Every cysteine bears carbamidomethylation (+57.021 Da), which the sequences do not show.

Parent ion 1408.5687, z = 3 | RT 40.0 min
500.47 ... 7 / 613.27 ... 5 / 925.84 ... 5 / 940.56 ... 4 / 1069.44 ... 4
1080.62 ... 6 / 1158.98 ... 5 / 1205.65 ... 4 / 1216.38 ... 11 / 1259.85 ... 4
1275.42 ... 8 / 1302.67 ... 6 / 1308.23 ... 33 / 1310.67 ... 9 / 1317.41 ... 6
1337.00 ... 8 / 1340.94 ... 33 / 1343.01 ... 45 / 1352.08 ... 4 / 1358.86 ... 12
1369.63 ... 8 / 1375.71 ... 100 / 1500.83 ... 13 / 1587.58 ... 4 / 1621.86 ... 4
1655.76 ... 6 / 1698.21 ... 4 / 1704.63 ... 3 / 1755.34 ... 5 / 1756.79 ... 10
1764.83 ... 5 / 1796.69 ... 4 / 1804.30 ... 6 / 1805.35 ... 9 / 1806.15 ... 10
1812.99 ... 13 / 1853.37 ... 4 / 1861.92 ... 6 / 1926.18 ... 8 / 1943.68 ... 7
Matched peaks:
m/z 500.47: y4
m/z 940.56: y8
m/z 1205.65: b11-H2O
m/z 1310.67: b12
m/z 1340.94: y34^3+
m/z 1352.08: b24-H3PO4^2+
m/z 1358.86: y35-H2O^3+
m/z 1375.71: p-H3PO4^3+
m/z 1500.83: y25^2+
m/z 1655.76: a15
m/z 1704.63: y14
m/z 1796.69: b31-H2O^2+
m/z 1812.99: b16
m/z 1853.37: b32-H2O^2+
m/z 1861.92: b33-H3PO4^2+
m/z 1926.18: b34-H3PO4^2+
m/z 1943.68: b17
Plausible peptides:
* MAPPPKEVEEDSEDEEMSEDEDDS[Phospho]S[Phospho]GEEEVVIPQKK at M+1 - 75%
* MAPPPKEVEEDSEDEEMS[Phospho]EDEDDSS[Phospho]GEEEVVIPQKK at M+1 - 5%
The doubt is over which residue is modified.
Observed mass: 4222.684 Da (M+1 peak)

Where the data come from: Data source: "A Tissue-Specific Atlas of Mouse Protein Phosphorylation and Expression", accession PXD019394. Material from Mus musculus was analysed. Tissue protein extracts separated by SDS-PAGE (65 µg), gel slices digested in-gel with trypsin; phosphopeptides enriched by SCX fractionation and IMAC; LC-MS/MS on LTQ-Velos-Orbitrap. Enzymatic digestion was performed using trypsin. The experiment used CID for fragmentation. Fragment m/z values are accurate only to about 0.5.